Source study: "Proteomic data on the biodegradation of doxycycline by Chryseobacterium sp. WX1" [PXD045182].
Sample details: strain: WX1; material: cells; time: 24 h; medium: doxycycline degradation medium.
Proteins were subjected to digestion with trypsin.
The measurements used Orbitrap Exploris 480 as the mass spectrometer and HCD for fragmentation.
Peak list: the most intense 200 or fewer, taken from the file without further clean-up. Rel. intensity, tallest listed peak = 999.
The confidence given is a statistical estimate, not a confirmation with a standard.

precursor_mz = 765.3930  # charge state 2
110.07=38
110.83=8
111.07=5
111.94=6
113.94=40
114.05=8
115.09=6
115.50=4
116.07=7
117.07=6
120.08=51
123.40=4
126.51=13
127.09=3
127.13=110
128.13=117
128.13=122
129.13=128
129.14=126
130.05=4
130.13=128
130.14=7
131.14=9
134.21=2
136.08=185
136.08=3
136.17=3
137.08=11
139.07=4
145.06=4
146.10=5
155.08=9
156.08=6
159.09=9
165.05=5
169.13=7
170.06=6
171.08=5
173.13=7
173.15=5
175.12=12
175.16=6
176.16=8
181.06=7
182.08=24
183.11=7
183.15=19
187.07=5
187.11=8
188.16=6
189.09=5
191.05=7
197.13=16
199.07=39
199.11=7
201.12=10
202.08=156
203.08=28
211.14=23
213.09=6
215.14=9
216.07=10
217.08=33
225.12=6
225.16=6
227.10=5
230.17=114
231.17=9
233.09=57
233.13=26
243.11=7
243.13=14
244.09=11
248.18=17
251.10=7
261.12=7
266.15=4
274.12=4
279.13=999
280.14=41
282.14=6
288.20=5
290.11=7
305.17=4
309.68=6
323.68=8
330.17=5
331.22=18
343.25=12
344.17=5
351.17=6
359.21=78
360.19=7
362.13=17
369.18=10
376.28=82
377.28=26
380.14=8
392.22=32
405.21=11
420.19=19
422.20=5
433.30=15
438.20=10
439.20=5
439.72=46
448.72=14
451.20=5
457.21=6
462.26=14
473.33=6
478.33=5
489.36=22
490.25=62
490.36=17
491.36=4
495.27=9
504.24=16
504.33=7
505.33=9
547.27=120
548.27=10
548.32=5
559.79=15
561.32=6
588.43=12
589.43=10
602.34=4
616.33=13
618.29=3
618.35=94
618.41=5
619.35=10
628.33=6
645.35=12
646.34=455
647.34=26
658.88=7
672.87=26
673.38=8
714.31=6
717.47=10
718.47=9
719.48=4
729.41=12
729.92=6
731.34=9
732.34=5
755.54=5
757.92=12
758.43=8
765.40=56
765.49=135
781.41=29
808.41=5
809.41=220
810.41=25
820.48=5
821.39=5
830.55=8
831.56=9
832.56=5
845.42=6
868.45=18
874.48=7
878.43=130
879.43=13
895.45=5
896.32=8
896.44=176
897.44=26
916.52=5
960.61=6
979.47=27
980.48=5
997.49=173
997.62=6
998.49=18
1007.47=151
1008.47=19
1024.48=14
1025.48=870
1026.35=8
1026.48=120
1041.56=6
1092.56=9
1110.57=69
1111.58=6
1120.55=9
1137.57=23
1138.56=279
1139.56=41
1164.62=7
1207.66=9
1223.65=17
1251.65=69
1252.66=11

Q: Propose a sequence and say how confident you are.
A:
1) [TMT6plex]-EMGVYSEILPY (prob. 99%)

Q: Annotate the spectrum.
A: y2 = 279.13 | b7 = 1025.48 | b4 = 646.34 | b8 = 1138.56 | b5 = 809.41 | imm. Y = 136.08 | b6 = 896.44 | a7 = 997.49 | b7-H2O = 1007.47 | b6-H2O = 878.43 | reporter = 130.13 | reporter = 129.13 | reporter = 129.14 | reporter = 128.13 | b3 = 547.27 | b7 13C = 1026.48 | reporter = 128.13 | tag ion = 230.17 | reporter = 127.13 | a4 = 618.35 | b1 = 359.21 | a8 = 1110.57 | b9 = 1251.65 | b2 = 490.25 | int(YS-H2O) = 233.09 | y2 13C = 280.14 | b8 13C = 1139.56 | int(SE-H2O) = 199.07 | int(SE) = 217.08 | y3 = 392.22 | a5 = 781.41 | b6 13C = 897.44 | b4 13C = 647.34 | b5 13C = 810.41 | y1 = 182.08 | int(LP) = 211.14 | b7-H2O 13C = 1008.47 | int(LP-CO) = 183.15 | a1 = 331.22 | a6 = 868.45 | a7 13C = 998.49 | int(YSE-H2O) = 362.13 | a9 = 1223.65 | int(EI) = 243.13 | a2 = 462.26 | y5-H2O = 616.33 | b6-H2O 13C = 879.43 | b9 13C = 1252.66 | imm. Y 13C = 137.08 | b3 13C = 548.27 | a4 13C = 619.35 | b8-H2O = 1120.55 | int(EI-CO) = 215.14 | reporter = 131.14 | tag ion 13C = 231.17 | int(YSE) = 380.14 | reporter = 130.14 | y2-H2O = 261.12 | int(YS) = 251.10 | a8 13C = 1111.58 | int(EI-H2O) = 225.12 | b4-H2O = 628.33 | int(SEI) = 330.17 | int(MGVY) = 451.20 | int(SE-CO) = 189.09